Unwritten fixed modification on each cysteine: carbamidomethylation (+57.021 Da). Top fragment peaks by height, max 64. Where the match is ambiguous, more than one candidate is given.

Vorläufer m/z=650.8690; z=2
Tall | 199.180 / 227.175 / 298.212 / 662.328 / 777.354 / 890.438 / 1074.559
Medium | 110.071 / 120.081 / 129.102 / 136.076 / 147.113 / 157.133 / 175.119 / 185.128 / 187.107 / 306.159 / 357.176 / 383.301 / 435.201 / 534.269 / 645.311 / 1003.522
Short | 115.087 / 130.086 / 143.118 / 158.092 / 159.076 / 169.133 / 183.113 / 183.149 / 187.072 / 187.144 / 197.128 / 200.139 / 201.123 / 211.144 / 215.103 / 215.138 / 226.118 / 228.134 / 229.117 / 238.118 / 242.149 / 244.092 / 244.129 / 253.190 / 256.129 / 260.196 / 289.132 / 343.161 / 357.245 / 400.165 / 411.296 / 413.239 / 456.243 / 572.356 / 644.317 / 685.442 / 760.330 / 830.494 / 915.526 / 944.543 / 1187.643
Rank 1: LIAILDQVEMR (confidence 0.99)
Molecular formula: C57H101N15O17S; Monoisotopic mass: 1299.7221 Da; Precursor error: +1.1 ppm; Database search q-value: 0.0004; Measured neutral mass: 1299.723 Da
Peaks accounted for: 157.133 is internal IA-CO | 158.092 is y1-NH3 | 175.119 is y1 | 185.128 is internal IA | 199.180 is a2 | 200.139 is internal QV-CO | 201.123 is internal LD-CO | 227.175 is b2 | 228.134 is internal QV | 229.117 is internal LD | 244.092 is internal DQ | 289.132 is y2-NH3 | 298.212 is b3 | 306.159 is y2 | 343.161 is internal DQV | 357.176 is internal LDQ | 383.301 is a4 | 411.296 is b4 | 413.239 is internal AILD | 435.201 is y3 | 456.243 is internal LDQV | 534.269 is y4 | 644.317 is y5-H2O | 662.328 is y5 | 760.330 is y6-NH3 | 777.354 is y6 | 890.438 is y7 | 1003.522 is y8 | 1074.559 is y9 | 1187.643 is y10

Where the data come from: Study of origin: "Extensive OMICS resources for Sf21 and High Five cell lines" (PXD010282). The study covers Spodoptera frugiperda and Trichoplusia ni. Sample details: strain: Sf21; material: cells; extract: tryptic peptides, high pH reversed-phase prefractionated; method: MaxQuant Andromeda peak list, HCD FTMS. Proteins were subjected to digestion with trypsin. The peak lists were processed by MaxQuant, which moves fragments of known charge to their 1+ m/z.